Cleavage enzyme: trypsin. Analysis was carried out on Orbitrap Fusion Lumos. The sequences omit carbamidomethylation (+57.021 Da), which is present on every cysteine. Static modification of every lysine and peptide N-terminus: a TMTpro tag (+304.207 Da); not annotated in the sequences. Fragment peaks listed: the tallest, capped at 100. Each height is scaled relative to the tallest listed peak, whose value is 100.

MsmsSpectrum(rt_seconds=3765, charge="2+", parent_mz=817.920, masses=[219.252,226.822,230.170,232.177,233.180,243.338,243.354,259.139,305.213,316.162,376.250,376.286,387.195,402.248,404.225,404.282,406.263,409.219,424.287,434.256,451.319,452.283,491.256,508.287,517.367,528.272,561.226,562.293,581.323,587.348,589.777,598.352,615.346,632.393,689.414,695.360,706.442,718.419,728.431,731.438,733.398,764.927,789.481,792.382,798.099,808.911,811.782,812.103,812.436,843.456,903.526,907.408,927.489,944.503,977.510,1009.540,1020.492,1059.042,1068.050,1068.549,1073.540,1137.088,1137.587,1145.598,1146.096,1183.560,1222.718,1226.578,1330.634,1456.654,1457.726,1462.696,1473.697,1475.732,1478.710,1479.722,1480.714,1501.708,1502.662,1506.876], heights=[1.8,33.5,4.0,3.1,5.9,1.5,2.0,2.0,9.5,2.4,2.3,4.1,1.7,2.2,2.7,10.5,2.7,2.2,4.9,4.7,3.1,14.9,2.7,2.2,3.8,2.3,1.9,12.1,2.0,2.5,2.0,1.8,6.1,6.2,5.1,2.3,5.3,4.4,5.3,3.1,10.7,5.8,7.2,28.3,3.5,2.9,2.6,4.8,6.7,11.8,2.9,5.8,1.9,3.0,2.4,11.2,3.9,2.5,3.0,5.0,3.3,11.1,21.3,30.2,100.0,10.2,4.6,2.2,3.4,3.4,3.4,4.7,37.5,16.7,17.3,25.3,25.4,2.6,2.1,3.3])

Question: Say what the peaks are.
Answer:
792.382  y7
452.283  b1
562.293  y5
843.456  b4
1183.560  y10
305.213  tag ion
615.346  b2
907.408  y8
728.431  b3
424.287  a1
1020.492  y9
1073.540  b6
944.503  b5
808.911  precursor-H2O++
404.225  y3
491.256  y4
587.348  a2
259.139  y2-NH3
387.195  y3-NH3

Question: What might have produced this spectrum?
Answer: FYLDTEASQTR (0.99)

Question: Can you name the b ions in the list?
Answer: b1, b2, b3, b4, b5 and b6.